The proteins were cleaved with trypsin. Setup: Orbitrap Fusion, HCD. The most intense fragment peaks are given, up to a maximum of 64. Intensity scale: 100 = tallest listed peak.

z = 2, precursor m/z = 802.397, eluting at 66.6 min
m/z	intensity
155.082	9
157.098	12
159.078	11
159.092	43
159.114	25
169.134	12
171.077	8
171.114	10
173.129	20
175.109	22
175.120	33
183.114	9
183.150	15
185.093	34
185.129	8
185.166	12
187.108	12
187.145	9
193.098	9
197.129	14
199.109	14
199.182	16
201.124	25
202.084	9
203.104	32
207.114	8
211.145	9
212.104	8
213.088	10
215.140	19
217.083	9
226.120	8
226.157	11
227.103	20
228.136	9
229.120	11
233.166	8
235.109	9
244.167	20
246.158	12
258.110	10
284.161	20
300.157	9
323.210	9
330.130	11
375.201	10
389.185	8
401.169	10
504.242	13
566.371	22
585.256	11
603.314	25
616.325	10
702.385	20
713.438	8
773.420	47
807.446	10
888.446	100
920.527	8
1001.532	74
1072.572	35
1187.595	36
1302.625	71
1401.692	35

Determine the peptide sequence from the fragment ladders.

The precursor ion at m/z 802.397 carries charge 2+, so its neutral mass is 1602.779 Da.

From a start of water plus a proton (19.018), the y ions read from the C-terminal end:
y1 175.120: +156.102 = R
y2 246.158: +71.038 = A
y3 375.201: +129.043 = E
y4 504.242: +129.041 = E
y5 603.314: +99.072 = V
y6 702.385: +99.071 = V
y7 773.420: +71.035 = A
y8 888.446: +115.026 = D
y9 1001.532: +113.086 = L/I
y10 1072.572: +71.040 = A
y11 1187.595: +115.023 = D
y12 1302.625: +115.030 = D
y13 1401.692: +99.067 = V
End of the y ladder to MH+: 202.09 = a gap that could be A + M, or C + V, or T + T

From these steps alone: [202.09]VDDALDAVVEEAR. L is written for L/I.

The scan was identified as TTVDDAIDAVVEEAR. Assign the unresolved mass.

- TT: calculated 202.095, observed 202.09
Total: 1602.774 Da calculated, 1602.779 Da from the precursor.

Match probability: 99%
What each peak is:
y1: 175.120
y2: 246.158
y3: 375.201
y4: 504.242
y5: 603.314
y6: 702.385
y7: 773.420
y8: 888.446
y9: 1001.532
y10: 1072.572
y11: 1187.595
y12: 1302.625
y13: 1401.692
b2: 203.104
b2-18: 185.093
b3-18: 284.161
b6-18: 585.256
a2: 175.109
internal AV: 171.114
internal TV-28: 173.129
internal TV-18: 183.114
internal AI: 185.129
internal TV: 201.124
internal ID: 229.120
internal DAI: 300.157
internal VDD: 330.130
internal VDDA: 401.169